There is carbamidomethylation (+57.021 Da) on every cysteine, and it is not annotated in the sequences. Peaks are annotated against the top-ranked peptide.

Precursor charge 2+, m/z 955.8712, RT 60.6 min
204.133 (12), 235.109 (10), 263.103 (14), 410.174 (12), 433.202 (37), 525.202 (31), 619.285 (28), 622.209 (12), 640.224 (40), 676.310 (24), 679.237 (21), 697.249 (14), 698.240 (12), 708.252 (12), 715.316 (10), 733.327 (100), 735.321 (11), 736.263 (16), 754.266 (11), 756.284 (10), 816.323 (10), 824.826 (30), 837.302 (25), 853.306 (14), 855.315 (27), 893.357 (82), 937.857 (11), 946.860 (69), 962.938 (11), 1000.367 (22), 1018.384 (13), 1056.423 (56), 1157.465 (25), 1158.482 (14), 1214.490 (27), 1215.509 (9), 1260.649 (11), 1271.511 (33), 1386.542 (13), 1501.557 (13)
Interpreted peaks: 204.133 is y2 | 433.202 is y4 | 619.285 is y5 | 676.310 is y6 | 733.327 is y7 | 893.357 is y8 | 1056.423 is y9 | 1157.465 is y10 | 1214.490 is y11 | 1271.511 is y12 | 1386.542 is y13 | 1501.557 is y14 | 824.826 is y15^2 | 263.103 is b2 | 410.174 is b3 | 525.202 is b4 | 640.224 is b5 | 697.249 is b6 | 754.266 is b7 | 855.315 is b8 | 1018.384 is b9 | 715.316 is y7-H2O | 622.209 is b5-H2O | 679.237 is b6-H2O | 736.263 is b7-H2O | 837.302 is b8-H2O | 1000.367 is b9-H2O | 235.109 is a2 | 946.860 is parent-H2O^2
Rank 1: FDFDDGGTYCGGWNDGK (confidence 0.99)
Modifications: only the fixed ones; Theoretical neutral mass: 1909.7213 Da; Mass error: +3.4 ppm; Intensity explained: 87%; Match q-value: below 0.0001; Measured neutral mass: 1909.728 Da; Stretches of unproven order: F1-D2, N14-D15, G16-K17

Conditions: The sample comes from Adineta vaga. Experimental condition: material: whole animal soluble protein extract. The peptides come from proteins digested with trypsin. Note that the instrument was timsTOF Pro.